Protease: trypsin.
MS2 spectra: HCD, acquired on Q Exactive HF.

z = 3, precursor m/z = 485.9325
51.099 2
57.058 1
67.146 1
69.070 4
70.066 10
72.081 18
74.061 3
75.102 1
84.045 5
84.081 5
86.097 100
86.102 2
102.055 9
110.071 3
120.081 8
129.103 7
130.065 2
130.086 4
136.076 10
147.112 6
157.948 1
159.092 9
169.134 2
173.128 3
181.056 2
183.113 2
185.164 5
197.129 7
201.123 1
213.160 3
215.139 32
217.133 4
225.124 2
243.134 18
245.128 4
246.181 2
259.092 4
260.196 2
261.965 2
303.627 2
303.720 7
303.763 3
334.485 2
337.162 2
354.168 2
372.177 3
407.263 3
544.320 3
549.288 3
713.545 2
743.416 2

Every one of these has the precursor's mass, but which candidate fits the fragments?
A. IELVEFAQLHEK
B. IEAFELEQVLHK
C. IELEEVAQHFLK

Choose C, IELEEVAQHFLK.

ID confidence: very strong, 99%
Ions assigned: 147.112 = y1; 74.061 = y1++; 260.196 = y2; 407.263 = y3; 544.320 = y4; 743.416 = y6; 243.134 = b2; 129.103 = y1-H2O; 130.086 = y1-NH3; 225.124 = b2-H2O; 215.139 = a2; 259.092 = internal EE; 337.162 = internal AQH; 372.177 = internal ELE; 72.081 = Imm-V; 84.045 = Imm-E-H2O; 84.081 = Imm-K-NH3; 86.097 = Imm-L/I; 102.055 = Imm-E; 110.071 = Imm-H; 120.081 = Imm-F